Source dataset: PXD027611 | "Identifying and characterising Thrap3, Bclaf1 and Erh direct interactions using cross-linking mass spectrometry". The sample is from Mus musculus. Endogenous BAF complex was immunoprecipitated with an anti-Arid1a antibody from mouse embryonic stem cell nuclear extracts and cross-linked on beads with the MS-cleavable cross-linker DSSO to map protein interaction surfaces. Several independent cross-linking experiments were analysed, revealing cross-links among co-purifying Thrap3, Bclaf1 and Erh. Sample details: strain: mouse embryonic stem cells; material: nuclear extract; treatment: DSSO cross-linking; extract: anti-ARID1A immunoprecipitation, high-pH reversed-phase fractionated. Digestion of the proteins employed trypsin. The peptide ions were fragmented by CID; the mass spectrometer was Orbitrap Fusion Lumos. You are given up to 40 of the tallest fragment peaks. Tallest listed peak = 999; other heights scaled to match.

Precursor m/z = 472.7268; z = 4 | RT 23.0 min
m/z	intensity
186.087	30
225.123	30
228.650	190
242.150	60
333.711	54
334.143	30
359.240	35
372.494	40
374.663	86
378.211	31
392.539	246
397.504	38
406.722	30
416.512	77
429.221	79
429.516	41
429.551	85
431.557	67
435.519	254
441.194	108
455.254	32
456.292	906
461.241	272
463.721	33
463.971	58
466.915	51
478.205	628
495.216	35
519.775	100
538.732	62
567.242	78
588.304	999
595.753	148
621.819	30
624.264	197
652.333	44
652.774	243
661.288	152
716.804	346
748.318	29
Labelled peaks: 359.240 -> y3, 456.292 -> y4, 228.650 -> y4²⁺, 378.211 -> y8²⁺, 406.722 -> y9²⁺, 661.288 -> b6, 748.318 -> b7, 374.663 -> b7²⁺, 495.216 -> b10²⁺, 538.732 -> b11²⁺, 567.242 -> b12²⁺, 595.753 -> b13²⁺, 397.504 -> b13³⁺, 624.264 -> b14²⁺, 416.512 -> b14³⁺, 652.774 -> b15²⁺, 435.519 -> b15³⁺, 716.804 -> b16²⁺, 478.205 -> b16³⁺, 186.087 -> int. GQ
Call: SHHAPMSPGSSGGGGQPLAR (very high, 99%)
Monoisotopic mass: 1886.8806 Da; Precursor mass error: -1.3 ppm; Matched intensity: 59%; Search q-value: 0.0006; Taxon: Mus musculus; Order taken from the database: S1-M6, P8-S10, L18-R20